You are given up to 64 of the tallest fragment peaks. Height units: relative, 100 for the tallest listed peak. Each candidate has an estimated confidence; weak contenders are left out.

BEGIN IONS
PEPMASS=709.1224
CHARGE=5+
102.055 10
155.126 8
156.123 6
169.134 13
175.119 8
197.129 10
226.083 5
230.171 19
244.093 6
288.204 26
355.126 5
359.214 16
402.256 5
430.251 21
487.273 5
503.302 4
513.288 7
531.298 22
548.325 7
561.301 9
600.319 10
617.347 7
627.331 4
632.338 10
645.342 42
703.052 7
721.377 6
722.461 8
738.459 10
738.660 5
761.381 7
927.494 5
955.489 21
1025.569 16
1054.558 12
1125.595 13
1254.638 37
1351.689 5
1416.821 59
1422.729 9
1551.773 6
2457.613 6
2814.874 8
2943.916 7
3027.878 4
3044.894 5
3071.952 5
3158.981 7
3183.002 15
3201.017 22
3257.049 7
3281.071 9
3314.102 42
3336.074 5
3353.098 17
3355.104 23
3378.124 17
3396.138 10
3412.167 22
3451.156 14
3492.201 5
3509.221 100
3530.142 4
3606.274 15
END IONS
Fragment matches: 175.119 [y1 +R] | 288.204 [y2 +L] | 561.301 [y5 +SAD] | 632.338 [y6 +A] | 761.381 [y7 +E] | 402.256 [b2 +(tmt)-TA] | 721.377 [b5 +MST] | 955.489 [b7 +PH] | 1054.558 [b8 +V] | 1125.595 [b9 +A] | 1254.638 [b10 +E] | 1351.689 [b11 +P] | 1422.729 [b12 +A] | 1551.773 [b13 +E] | 927.494 [a7] | 102.055 [imm(E)] | 230.171 [whole tag]
Top hit: (tmt)-TAMSTPHVAEPAENEQDEQDENGAEASADLR
Conf.: 0.90
Calculated monoisotopic mass: 3540.5750 Da
Precursor mass error: +0.2 ppm
Share of listed intensity explained: 24%
Bonds covered: 14 of 30
From protein: Moesin (MSN, P26038)
Neutral mass: 3540.576 Da
Residues the ladder does not order: T1-A2, M3-T5, P6-H7, N14-A24, S27-D29

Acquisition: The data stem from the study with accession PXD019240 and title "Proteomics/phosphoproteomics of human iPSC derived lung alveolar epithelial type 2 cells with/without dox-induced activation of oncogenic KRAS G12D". The sample derives from Homo sapiens. Recorded for this sample: strain: iPSC line with NKX2-1 GFP and SFTPC tdTomato reporters; material: iPSC-derived alveolar epithelial type 2 cells; genotype: doxycycline-inducible KRAS G12D in AAVS1; extract: whole proteome; tmt mix: doxycycline vs vehicle. Proteolysis was carried out with trypsin. Source instrument: Q Exactive HF-X. The peak lists were processed by MaxQuant, which moves fragments of known charge to their 1+ m/z.